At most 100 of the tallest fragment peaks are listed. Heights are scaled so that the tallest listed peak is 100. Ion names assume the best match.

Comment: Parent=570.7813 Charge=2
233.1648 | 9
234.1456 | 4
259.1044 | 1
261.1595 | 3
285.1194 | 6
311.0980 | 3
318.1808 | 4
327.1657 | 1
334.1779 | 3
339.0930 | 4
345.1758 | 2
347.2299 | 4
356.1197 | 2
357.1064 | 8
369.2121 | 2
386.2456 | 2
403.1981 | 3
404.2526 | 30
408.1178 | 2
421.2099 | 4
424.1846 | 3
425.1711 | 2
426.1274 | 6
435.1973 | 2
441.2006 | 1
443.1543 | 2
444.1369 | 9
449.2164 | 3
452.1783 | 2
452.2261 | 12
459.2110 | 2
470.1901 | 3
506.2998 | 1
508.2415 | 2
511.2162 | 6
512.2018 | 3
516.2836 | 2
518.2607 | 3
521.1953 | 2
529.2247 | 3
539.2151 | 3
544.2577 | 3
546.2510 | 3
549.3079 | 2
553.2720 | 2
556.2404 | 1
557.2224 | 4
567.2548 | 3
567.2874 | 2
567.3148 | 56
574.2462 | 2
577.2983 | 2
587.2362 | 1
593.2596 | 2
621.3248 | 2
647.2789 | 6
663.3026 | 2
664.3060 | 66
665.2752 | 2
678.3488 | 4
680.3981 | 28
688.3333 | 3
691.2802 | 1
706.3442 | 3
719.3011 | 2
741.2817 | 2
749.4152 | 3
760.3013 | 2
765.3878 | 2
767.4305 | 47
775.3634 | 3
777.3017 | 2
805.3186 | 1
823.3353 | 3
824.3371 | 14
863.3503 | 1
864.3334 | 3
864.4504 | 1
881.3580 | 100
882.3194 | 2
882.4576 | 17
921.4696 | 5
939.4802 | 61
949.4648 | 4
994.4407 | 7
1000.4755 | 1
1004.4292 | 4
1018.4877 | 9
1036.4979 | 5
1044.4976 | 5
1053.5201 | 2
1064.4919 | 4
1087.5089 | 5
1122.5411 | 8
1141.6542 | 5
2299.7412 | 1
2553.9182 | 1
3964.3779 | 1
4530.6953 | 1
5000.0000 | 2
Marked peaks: 234.1456 (y2), 347.2299 (y3), 404.2526 (y4), 567.3148 (y5), 680.3981 (y6), 767.4305 (y7), 882.4576 (y8), 939.4802 (y9), 1053.5201 (y10), 259.1044 (b3), 574.2462 (b6), 994.4407 (b10), 549.3079 (y5-H2O), 749.4152 (y7-H2O), 864.4504 (y8-H2O), 921.4696 (y9-H2O), 1036.4979 (y10-NH3), 518.2607 (y10-H2O^2), 356.1197 (b4-H2O), 357.1064 (b4-NH3), 443.1543 (b5-H2O), 444.1369 (b5-NH3), 556.2404 (b6-H2O), 557.2224 (b6-NH3), 719.3011 (b7-H2O), 777.3017 (b8-NH3), 546.2510 (a6), 334.1779 (int(LYG)), 421.2099 (int(SLYG))
Candidate peptides:
1) SNGDSLYGLSK (99%)
Elemental formula: C48H77N13O19
Calculated monoisotopic mass: 1139.5459 Da
Precursor error: +1.9 ppm
Share of listed intensity explained: 45%
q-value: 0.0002

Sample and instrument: Organism(s): Adineta vaga. The sample: material: whole animal soluble protein extract. enzyme=trypsin. Run on timsTOF Pro.